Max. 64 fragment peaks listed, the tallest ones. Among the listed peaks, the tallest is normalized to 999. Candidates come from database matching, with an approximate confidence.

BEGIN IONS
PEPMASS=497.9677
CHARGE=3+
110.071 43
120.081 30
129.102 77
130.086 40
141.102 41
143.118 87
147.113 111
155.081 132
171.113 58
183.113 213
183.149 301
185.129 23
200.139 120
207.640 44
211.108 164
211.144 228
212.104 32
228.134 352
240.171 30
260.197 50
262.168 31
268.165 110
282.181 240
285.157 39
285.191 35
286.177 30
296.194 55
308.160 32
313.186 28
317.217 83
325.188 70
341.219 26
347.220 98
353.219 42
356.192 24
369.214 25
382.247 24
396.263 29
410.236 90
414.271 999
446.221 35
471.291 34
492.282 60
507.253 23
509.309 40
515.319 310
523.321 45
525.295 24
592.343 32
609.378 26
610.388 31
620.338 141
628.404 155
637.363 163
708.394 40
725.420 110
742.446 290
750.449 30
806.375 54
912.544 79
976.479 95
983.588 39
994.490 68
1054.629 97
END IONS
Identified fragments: 147.113 [y(1) +K] | 260.197 [y(2) +L] | 317.217 [y(3) +G] | 414.271 [y(4) +P] | 207.640 [y(4)(2+)] | 515.319 [y(5) +T] | 628.404 [y(6) +L] | 742.446 [y(7) +N] | 912.544 [y(9) +GL] | 983.588 [y(10) +A] | 1054.629 [y(11) +A] | 228.134 [b(2) +LN] | 325.188 [b(3) +P] | 509.309 [b(5) +LA] | 637.363 [b(7) +AG] | 750.449 [b(8) +L] | 129.102 [y(1)-18] | 130.086 [y(1)-17] | 396.263 [y(4)-18] | 610.388 [y(6)-18] | 725.420 [y(7)-17] | 211.108 [b(2)-17] | 308.160 [b(3)-17] | 492.282 [b(5)-17] | 620.338 [b(7)-17] | 200.139 [a(2)] | 143.118 [internal-GL-28] | 155.081 [internal-PG] | 171.113 [internal-GL] | 183.149 [internal-PL-28] | 185.129 [internal-LA] | 211.144 [internal-PL] | 212.104 [internal-NP] | 268.165 [internal-PGL] | 282.181 [internal-PLA] | 285.157 [internal-GLN] | 313.186 [internal-LAAG] | 341.219 [internal-LNL] | 353.219 [internal-PLAA] | 356.192 [internal-AGLN] | 369.214 [internal-LTPG] | 523.321 [internal-PLAAGL]
Top candidate: LNPLAAGLNLTPGLK
ID confidence: almost certain, 99%
Formula: C68H118N18O19; Precursor mass error: -0.5 ppm; Intensity explained: 82%; Bond coverage: 13 of 14; Protein's organism: Danio rerio; Observed mass: 1490.881 Da; Residues whose order the peaks leave open: L1-N2

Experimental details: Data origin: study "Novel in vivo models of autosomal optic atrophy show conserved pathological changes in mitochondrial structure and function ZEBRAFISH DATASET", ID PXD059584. Origin (species): Danio rerio. Recorded for this sample: material: larval heads. Proteins were subjected to digestion with trypsin. What were the spectra measured on? Q Exactive. Processing: isotope clusters collapsed and converted to charge 1; other peaks left as measured.